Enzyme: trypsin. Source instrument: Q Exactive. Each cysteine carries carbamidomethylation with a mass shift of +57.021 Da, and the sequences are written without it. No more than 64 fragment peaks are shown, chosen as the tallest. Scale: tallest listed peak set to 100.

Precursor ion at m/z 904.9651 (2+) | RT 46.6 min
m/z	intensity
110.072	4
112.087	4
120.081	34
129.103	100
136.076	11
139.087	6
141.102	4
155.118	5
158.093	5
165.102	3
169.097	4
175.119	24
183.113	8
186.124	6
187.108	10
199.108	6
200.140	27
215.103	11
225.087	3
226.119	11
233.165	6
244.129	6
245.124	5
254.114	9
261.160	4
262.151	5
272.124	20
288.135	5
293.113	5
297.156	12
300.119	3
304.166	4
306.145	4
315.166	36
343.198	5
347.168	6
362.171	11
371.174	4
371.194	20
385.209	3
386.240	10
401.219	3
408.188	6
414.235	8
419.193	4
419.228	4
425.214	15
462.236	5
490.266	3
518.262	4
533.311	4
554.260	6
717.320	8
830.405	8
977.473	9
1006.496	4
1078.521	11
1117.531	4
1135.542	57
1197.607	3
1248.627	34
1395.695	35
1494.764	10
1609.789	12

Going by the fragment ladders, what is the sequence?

The precursor at m/z 904.9651, charge 2+, has a neutral mass of 1807.916 Da.

y series, read from the C-terminus, beginning at water plus a proton (19.018):
y1 175.119: +156.101 = R
y2 262.151: +87.032 = S
y3 425.214: +163.063 = Y
y4 554.260: +129.046 = E
y5 717.320: +163.060 = Y
y6 830.405: +113.085 = L/I
y7 977.473: +147.068 = F
y8 1078.521: +101.048 = T
y9 1135.542: +57.021 = G
y10 1248.627: +113.085 = L/I
y11 1395.695: +147.068 = F
y12 1494.764: +99.069 = V
y13 1609.789: +115.025 = D
Remainder from the last y ion to MH+: 199.13 = maybe A + K; order not shown

Series: b; read from: N-terminus; start: a proton (1.007):
b2 200.140: +199.133 = maybe A + K; order not shown
b3 315.166: +115.026 = D
b4 414.235: +99.069 = V

These singly charged ions give only part of the sequence: [gap 199.133]DVFLGTFLYEYSR. Leu and Ile weigh the same, so both are written L.

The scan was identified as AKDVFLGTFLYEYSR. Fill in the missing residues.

- AK: calculated 199.132, observed 199.133
Its calculated mass is 1807.914 Da, and the precursor gives 1807.916.

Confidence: 0.99
Assigned peaks:
| m/z | ion |
|---|---|
| 175.119 | y(1) |
| 262.151 | y(2) |
| 425.214 | y(3) |
| 554.260 | y(4) |
| 717.320 | y(5) |
| 830.405 | y(6) |
| 977.473 | y(7) |
| 1078.521 | y(8) |
| 1135.542 | y(9) |
| 1248.627 | y(10) |
| 1395.695 | y(11) |
| 1494.764 | y(12) |
| 1609.789 | y(13) |
| 200.140 | b(2) |
| 315.166 | b(3) |
| 414.235 | b(4) |
| 490.266 | b(9)^2 |
| 158.093 | y(1)-17 |
| 245.124 | y(2)-17 |
| 408.188 | y(3)-17 |
| 1117.531 | y(9)-18 |
| 183.113 | b(2)-17 |
| 297.156 | b(3)-18 |
| 386.240 | a(4) |
| 187.108 | internal DV-28 |
| 215.103 | internal DV |
| 233.165 | internal FL-28 |
| 244.129 | internal KD |
| 261.160 | internal FL |
| 288.135 | internal GTF-18 |
| 293.113 | internal YE |
| 306.145 | internal GTF |
| 343.198 | internal KDV |
| 362.171 | internal DVF |
| 419.228 | internal FLGT |
| 112.087 | immonium R-17 |
| 120.081 | immonium F |
| 136.076 | immonium Y |